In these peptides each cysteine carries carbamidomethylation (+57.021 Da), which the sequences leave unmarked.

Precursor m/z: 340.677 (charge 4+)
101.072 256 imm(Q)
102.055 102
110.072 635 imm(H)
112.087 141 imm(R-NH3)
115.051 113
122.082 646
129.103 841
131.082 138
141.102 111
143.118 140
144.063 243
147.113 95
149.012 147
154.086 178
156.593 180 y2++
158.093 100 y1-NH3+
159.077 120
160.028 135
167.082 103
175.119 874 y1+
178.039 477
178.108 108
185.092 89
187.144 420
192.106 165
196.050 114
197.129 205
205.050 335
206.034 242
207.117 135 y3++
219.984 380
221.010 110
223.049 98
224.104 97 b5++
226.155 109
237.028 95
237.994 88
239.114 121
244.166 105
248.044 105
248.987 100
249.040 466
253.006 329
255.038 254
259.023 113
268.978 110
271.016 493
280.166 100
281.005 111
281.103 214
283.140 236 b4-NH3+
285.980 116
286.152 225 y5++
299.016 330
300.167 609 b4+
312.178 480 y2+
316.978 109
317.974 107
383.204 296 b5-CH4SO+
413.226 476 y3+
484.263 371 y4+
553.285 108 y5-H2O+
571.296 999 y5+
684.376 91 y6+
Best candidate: KGGGM[Oxidation]QTISATHR
Probability correct: 99%
Share of listed intensity explained: 40%
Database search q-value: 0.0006
Stretches of unproven order: K1-G4, Q6-T7

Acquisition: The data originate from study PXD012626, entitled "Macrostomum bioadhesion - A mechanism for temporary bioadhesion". Sample origin: Macrostomum lignano. Conditions of this sample: strain: DV1. The peptides come from proteins digested with trypsin. The peptide ions were fragmented by HCD; the mass spectrometer was Q Exactive.